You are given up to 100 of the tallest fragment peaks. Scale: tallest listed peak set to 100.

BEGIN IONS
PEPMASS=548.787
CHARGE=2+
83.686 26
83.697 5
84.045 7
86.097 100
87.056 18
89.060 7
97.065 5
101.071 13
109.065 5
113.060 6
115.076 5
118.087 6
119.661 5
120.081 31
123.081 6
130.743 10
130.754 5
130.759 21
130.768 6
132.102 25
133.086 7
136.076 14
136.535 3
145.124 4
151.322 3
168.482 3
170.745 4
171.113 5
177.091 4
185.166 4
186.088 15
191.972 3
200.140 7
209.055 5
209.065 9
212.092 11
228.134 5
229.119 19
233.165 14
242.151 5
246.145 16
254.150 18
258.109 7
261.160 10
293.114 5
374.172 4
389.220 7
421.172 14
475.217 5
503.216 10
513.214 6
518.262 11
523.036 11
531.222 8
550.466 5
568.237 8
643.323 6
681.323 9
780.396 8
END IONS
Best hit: FLQEYVANL
P(correct): 99%
Chemical formula: C52H77N11O15; Calculated mass: 1095.5601 Da; Backbone bonds with an ion: 7 of 8; From protein: Exportin-1 (XPO1, O14980); Location: 973-981; Precursor neutral mass: 1095.559 Da; Order taken from the database: F1-L2
Ion assignments:
84.045	imm E-H2O
86.097	imm L/I
87.056	imm N
101.071	imm Q
120.081	imm F
132.102	y1
136.076	imm Y
171.113	int. VA
186.088	int. AN
228.134	y2-H2O
229.119	y2-NH3
233.165	a2
242.151	int. LQ
246.145	y2
258.109	int. QE
261.160	b2
293.114	int. EY
389.220	b3
421.172	int. QEY
518.262	b4
681.323	b5
780.396	b6

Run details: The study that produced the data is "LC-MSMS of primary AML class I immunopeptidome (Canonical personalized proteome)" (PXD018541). The sample was obtained from Homo sapiens. Sample details: material: leukemic blasts; clinical group: acute myeloid leukemia; extract: MHC class I peptides. These peptides were analyzed without prior protease digestion. MS used: Q Exactive HF.